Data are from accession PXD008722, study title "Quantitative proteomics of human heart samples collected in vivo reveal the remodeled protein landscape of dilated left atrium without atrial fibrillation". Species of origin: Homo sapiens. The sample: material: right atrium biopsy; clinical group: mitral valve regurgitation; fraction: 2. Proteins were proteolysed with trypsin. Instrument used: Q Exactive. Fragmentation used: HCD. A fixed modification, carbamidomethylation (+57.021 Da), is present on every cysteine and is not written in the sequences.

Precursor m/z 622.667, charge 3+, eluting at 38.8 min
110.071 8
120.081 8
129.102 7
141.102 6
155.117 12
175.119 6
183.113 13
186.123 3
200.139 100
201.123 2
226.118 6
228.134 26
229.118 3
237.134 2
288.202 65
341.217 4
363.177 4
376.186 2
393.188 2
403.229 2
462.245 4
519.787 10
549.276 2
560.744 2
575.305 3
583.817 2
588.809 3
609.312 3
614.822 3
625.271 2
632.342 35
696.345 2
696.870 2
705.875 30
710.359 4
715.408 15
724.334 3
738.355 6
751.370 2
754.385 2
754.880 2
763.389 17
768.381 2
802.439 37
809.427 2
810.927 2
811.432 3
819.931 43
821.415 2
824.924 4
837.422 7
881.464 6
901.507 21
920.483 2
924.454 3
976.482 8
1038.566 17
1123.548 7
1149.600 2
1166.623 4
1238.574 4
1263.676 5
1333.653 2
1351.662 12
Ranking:
- NILDFPQHVSPSKDIR, 99%
PTMs: none
Share of listed intensity explained: 79%
Backbone bonds with an ion: 12 of 15
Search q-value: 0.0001
Source protein: Thimet oligopeptidase (THOP1, P52888)
Residues: 80-95
Species: Homo sapiens
Observed mass: 1864.979 Da
Fragment matches:
110.071 8 immonium H
120.081 8 immonium F
129.102 7 ?
141.102 6 ?
155.117 12 ?
175.119 6 y1
183.113 13 ?
186.123 3 ?
200.139 100 a2
201.123 2 internal-LD-28
226.118 6 internal-PQ
228.134 26 b2
229.118 3 internal-LD
237.134 2 internal-HV
288.202 65 y2
341.217 4 b3
363.177 4 internal-PQH
376.186 2 internal-LDF
393.188 2 ?
403.229 2 y3
462.245 4 internal-PQHV
519.787 10 y9^2
549.276 2 internal-PQHVS
560.744 2 ?
575.305 3 y10-17^2
583.817 2 y10^2
588.809 3 ?
609.312 3 ?
614.822 3 ?
625.271 2 ?
632.342 35 y11^2
696.345 2 ?
696.870 2 y12-18^2
705.875 30 y12^2
710.359 4 ?
715.408 15 y6
724.334 3 ?
738.355 6 ?
751.370 2 ?
754.385 2 y13-18^2
754.880 2 y13-17^2
763.389 17 y13^2
768.381 2 ?
802.439 37 y7
809.427 2 ?
810.927 2 y14-18^2
811.432 3 y14-18^2+i
819.931 43 y14^2
821.415 2 ?
824.924 4 ?
837.422 7 ?
881.464 6 ?
901.507 21 y8
920.483 2 ?
924.454 3 ?
976.482 8 ?
1038.566 17 y9
1123.548 7 ?
1149.600 2 y10-17
1166.623 4 y10
1238.574 4 ?
1263.676 5 y11
1333.653 2 ?
1351.662 12 ?